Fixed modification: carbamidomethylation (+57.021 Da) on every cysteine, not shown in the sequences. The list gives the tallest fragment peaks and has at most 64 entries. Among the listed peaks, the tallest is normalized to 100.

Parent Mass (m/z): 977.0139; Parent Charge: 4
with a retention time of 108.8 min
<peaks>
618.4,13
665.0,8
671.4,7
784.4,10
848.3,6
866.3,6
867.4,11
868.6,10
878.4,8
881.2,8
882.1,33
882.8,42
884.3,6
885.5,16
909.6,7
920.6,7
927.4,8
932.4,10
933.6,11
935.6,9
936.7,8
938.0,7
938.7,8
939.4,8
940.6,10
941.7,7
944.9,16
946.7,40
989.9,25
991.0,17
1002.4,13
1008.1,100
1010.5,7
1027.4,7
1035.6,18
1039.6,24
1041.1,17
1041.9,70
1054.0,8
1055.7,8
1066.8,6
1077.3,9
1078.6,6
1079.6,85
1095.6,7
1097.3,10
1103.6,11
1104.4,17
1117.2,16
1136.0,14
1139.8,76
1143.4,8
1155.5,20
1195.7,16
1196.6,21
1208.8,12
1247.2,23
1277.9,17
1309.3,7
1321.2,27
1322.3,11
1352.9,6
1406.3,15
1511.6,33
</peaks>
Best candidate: APDCGGILTPLGLSYLAEVSKPHAEVVLRQDLMAQR, very likely
PTMs: only the fixed ones | Elemental formula: C171H282N48O52S2 | Precursor mass error: -1.9 ppm | Bonds covered: 12 of 35
Identified fragments: 1008.1 b20++; 882.1 y15++; 1321.2 y23++; 1195.7 y21++; 885.5 b9; 618.4 y5; 867.4 b9-H2O; 1103.6 y19++; 784.4 b8; 665.0 y11++; 671.4 b7; 1095.6 b11; 1352.9 b14

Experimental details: Source organism: Gallus gallus. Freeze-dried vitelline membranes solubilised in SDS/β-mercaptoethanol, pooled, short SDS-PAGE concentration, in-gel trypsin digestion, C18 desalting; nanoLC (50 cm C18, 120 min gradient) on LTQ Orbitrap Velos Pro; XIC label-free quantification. Sample conditions: strain: Lohmann Tradition laying hens; material: egg vitelline membrane; time: 0 days (freshly laid); treatment: none (freshly laid). The protein sample was treated with trypsin for digestion. Instrument used: LTQ Orbitrap Velos. Low-resolution MS/MS; allow 0.5 m/z on fragment masses.